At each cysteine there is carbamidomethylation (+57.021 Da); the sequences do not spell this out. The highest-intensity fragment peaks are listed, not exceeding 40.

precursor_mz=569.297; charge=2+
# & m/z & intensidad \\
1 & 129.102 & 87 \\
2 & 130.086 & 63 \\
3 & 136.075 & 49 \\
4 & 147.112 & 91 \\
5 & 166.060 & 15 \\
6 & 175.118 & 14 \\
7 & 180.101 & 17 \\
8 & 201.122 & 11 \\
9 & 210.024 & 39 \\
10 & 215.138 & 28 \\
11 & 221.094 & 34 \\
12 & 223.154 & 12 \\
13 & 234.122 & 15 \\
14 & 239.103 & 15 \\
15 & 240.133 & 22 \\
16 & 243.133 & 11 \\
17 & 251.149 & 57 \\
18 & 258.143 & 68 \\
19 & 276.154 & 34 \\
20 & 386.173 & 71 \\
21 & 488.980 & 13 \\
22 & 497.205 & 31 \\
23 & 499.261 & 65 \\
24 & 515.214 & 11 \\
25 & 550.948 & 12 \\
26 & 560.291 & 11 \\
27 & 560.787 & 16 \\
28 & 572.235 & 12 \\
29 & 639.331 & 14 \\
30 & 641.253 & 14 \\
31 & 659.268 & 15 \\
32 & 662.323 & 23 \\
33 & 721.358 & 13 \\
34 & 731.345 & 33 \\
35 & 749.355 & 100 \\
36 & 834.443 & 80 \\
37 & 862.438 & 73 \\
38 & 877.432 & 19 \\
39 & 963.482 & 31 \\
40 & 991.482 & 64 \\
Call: RLNDYSIEK
Reliability: secure, 99%
Also possible: none found
Formula: C49H80N14O17 | Theoretical neutral mass: 1136.5826 Da | Explained intensity: 69% | Taxon: Mus musculus | Observed mass: 1136.579 Da | Residues whose order the peaks leave open: R1-D4
Annotation: 749.355 = b6, 147.112 = y1, 129.102 = y1-18, 834.443 = a7, 862.438 = b7, 258.143 = y2-18, 499.261 = b4, 991.482 = b8, 130.086 = y1-17, 136.075 = immonium Y, 276.154 = y2, 731.345 = b6-18, 963.482 = y8-18, 215.138 = int. IE-28, 662.323 = b5, 560.787 = prec-17(2+), 639.331 = y5, 721.358 = a6, 243.133 = int. IE, 201.122 = int. SI, 560.291 = prec-18(2+)

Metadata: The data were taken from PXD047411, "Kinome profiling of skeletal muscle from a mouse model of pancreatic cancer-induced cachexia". The sample was prepared from Mus musculus. The sample: strain: C57BL/6J; material: quadriceps muscle; extract: multiplexed kinase inhibitor bead enrichment. The protease here was trypsin. Fragmentation by HCD; spectra measured on Q Exactive HF.